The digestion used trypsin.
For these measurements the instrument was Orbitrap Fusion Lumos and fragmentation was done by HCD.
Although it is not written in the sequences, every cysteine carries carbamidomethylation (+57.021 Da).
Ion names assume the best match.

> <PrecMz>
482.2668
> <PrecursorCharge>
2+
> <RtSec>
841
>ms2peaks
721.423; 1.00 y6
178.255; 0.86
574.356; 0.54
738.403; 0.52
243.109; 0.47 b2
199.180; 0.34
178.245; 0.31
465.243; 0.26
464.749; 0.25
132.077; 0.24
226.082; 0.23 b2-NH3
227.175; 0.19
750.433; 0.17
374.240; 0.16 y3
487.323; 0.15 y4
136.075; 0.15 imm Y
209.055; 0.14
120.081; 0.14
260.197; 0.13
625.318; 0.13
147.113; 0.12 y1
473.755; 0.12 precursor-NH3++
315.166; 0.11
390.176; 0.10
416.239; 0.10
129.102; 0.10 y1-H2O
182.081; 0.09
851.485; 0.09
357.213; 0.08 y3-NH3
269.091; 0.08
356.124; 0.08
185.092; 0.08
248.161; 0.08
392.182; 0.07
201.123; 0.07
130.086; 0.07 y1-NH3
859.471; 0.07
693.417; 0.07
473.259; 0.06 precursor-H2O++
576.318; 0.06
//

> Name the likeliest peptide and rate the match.
  QNYAILNK, 0.90

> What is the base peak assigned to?
You are looking at y6 at m/z 721.423, which corresponds to the last 6 residues (YAILNK), charge 1+.

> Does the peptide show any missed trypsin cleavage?
Zero.

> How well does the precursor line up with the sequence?
The error is +0.5 ppm, given a calculated m/z of 482.2665.